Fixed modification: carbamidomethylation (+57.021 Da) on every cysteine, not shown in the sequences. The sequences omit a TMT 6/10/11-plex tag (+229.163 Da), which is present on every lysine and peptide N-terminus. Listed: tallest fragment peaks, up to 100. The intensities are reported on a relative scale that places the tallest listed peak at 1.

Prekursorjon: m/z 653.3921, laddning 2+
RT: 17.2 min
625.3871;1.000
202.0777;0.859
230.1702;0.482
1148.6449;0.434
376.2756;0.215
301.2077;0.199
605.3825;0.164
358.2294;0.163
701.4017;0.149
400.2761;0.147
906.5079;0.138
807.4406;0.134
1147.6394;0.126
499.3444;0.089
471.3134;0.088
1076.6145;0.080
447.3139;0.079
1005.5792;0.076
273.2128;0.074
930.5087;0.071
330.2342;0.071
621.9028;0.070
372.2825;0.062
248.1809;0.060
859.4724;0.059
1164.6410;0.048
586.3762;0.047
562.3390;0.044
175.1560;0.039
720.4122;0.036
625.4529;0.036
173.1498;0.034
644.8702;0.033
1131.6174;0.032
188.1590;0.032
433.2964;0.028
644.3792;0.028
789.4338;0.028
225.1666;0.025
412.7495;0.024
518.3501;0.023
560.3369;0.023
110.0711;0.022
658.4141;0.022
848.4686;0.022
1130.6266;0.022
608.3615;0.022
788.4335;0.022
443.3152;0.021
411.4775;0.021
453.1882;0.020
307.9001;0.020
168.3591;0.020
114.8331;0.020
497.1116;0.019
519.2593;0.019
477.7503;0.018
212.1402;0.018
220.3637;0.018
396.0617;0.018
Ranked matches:
- AVVSDSAAK (prob. 0.99)
Chemical formula: C51[13C]8H102N12[15N]2O18 | Precursor error: -0.7 ppm | Backbone bonds with an ion: 8 of 8 | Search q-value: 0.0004 | Observed mass: 1304.770 Da | Order taken from the database: none
Interpreted peaks:
230.1702 → whole tag
273.2128 → a1
301.2077 → b1
372.2825 → a2
376.2756 → y1
400.2761 → b2
447.3139 → y2
499.3444 → b3
518.3501 → y3
586.3762 → b4
605.3825 → y4
701.4017 → b5
720.4122 → y5
788.4335 → b6
789.4338 → y6-18
807.4406 → y6
859.4724 → b7
906.5079 → y7
930.5087 → b8
1005.5792 → y8

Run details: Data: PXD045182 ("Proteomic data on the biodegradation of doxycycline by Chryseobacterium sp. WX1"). Material from Chryseobacterium sp. P567 was analysed. Sample details: strain: WX1; material: cells; time: 24 h; medium: doxycycline degradation medium. Digestion enzyme: trypsin. Which instrument and fragmentation? Orbitrap Exploris 480 and HCD.